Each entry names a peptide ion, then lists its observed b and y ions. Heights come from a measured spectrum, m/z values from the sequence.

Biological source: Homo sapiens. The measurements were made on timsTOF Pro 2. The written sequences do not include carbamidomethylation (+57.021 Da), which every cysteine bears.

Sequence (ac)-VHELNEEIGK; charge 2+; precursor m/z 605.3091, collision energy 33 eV
	204.1343:403 = y2
	408.1878:177 = b3
	446.2609:902 = y4
	575.3035:644 = y5
	689.3464:644 = y6
	802.4305:725 = y7
	931.4731:354 = y8
	1063.5055:999 = b9
	1068.5320:387 = y9

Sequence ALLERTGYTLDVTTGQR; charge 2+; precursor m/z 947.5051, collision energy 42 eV
	562.2944:687 = y5
	583.3562:718 = b5
	661.3628:874 = y6
	1233.6473:999 = b11
	1433.7634:968 = b13

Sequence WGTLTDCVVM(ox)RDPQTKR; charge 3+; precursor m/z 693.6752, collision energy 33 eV
	345.1557:508 = b3
	458.2398:197 = b4
	629.3729:999 = y5
	703.3556:237 = y11 2+
	744.3999:82 = y6
	760.8690:319 = y12 2+
	811.3929:139 = y13 2+
	918.4587:197 = y15 2+
	946.9695:90 = y16 2+

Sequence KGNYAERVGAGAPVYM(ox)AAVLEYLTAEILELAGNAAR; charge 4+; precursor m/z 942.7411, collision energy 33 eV
	431.2361:247 = y4
	459.7432:208 = b8 2+
	488.2540:999 = b9 2+
	488.2576:663 = y5
	559.2947:534 = y6
	587.8018:356 = b12 2+
	614.3383:406 = y12 2+
	636.3282:485 = b13 2+
	672.3787:247 = y7
	685.8624:119 = b14 2+
	801.4213:574 = y8
	911.9489:682 = b18 2+
	914.5054:415 = y9
	961.4831:445 = b19 2+
	1018.0251:307 = b20 2+
	1027.5895:435 = y10
	1156.6321:326 = y11
	1164.0781:623 = b22 2+
	1220.6201:237 = b23 2+
	1227.6692:99 = y12
	1271.1439:218 = b24 2+
	1306.6625:317 = b25 2+
	1371.1838:396 = b26 2+
	1427.7258:109 = b27 2+
	1548.7892:218 = b29 2+

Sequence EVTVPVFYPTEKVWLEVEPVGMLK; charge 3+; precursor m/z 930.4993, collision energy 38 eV
	229.1183:574 = b2
	260.1969:310 = y2
	330.1660:494 = b3
	391.2374:562 = y3
	429.2344:562 = b4
	448.2588:390 = y4
	526.2872:276 = b5
	625.3555:241 = b6
	644.3800:517 = y6
	772.4240:344 = b7
	773.4226:528 = y7
	872.4910:723 = y8
	928.0053:138 = y16 2+
	1001.5336:115 = y9
	1009.5370:230 = y17 2+
	1083.0712:700 = y18 2+
	1114.6177:276 = y10
	1132.6055:574 = y19 2+
	1133.5878:539 = b10
	1181.1318:999 = y20 2+
	1230.6660:241 = y21 2+
	1281.1898:976 = y22 2+
	1300.6970:287 = y11
	1330.7240:115 = y23 2+
	1527.8604:126 = y13

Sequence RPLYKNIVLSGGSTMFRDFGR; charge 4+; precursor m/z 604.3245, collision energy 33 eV
	367.2452:103 = b3
	379.2088:494 = y3
	386.7269:999 = b6 2+
	443.2689:546 = b7 2+
	492.8031:546 = b8 2+
	494.2358:319 = y4
	530.3085:484 = b4
	615.7878:268 = y11 2+
	658.4035:258 = b5
	659.3038:577 = y12 2+
	715.8459:649 = y13 2+
	765.3801:124 = y14 2+
	772.4464:453 = b6
	821.9221:237 = y15 2+
	885.5305:536 = b7
	984.5989:227 = b8
	1184.7150:474 = b10

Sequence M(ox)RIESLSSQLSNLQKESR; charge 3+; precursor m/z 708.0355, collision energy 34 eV
	262.1510:261 = y2
	373.6969:239 = b6 2+
	380.7192:554 = y6 2+
	391.1936:315 = y3
	417.2129:467 = b7 2+
	437.7407:760 = y7 2+
	481.2567:576 = y8 2+
	519.2885:391 = y4
	524.7582:999 = b9 2+
	537.7988:326 = y9 2+
	546.2704:250 = b4
	581.3002:119 = b10 2+
	633.3025:326 = b5
	645.3441:304 = y11 2+
	647.3471:434 = y5
	681.8377:445 = b12 2+
	688.8600:119 = y12 2+
	738.3798:391 = b13 2+
	746.3865:478 = b6
	760.4312:261 = y6
	833.4186:109 = b7
	874.4741:521 = y7
	920.4506:239 = b8
	930.9778:749 = b16 2+
	961.5061:478 = y8
	1048.5092:565 = b9
	1074.5902:119 = y9